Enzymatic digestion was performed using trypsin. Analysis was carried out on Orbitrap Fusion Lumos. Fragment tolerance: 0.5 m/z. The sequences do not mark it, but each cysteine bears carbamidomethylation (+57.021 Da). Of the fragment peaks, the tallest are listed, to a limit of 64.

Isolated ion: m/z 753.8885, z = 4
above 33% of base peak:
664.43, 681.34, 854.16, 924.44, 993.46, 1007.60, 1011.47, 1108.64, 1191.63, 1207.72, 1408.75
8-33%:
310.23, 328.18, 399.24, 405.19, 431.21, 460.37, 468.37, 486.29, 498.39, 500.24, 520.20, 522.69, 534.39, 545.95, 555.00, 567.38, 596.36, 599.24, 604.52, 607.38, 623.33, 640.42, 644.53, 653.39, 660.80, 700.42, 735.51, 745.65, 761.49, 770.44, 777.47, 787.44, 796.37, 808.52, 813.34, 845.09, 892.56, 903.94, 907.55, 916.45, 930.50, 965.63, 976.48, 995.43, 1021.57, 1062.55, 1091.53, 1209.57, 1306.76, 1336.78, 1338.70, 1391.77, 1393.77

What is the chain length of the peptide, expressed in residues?
29 residues.

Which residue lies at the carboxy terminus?
Arginine (R).

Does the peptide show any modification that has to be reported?
Negative.

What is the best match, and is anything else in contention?
1. AVQTPASDPQLVVPAMAEVTDDLGFAITR: secure, 99%

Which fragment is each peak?
1108.64 (y10 or b11), 664.43 (y6), 1207.72 (y11 or b12), 854.16 (y16^2), 1007.60 (y9), 995.43 (b10), 892.56 (y8), 555.00 (y10^2 or b11^2), 607.38 (y5), 1306.76 (b13), 777.47 (y7), 770.44 (b8), 845.09 (y16-18^2), 604.52 (y11^2 or b12^2), 903.94 (y17^2 or b18^2), 460.37 (y4), 1091.53 (b11-17 or y10-17), 1336.78 (y12)

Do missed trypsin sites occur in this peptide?
None present.

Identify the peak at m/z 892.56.
m/z 892.56: y8, the last 8 residues (DLGFAITR), charge 1+.

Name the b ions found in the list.
b8, b10 and b13.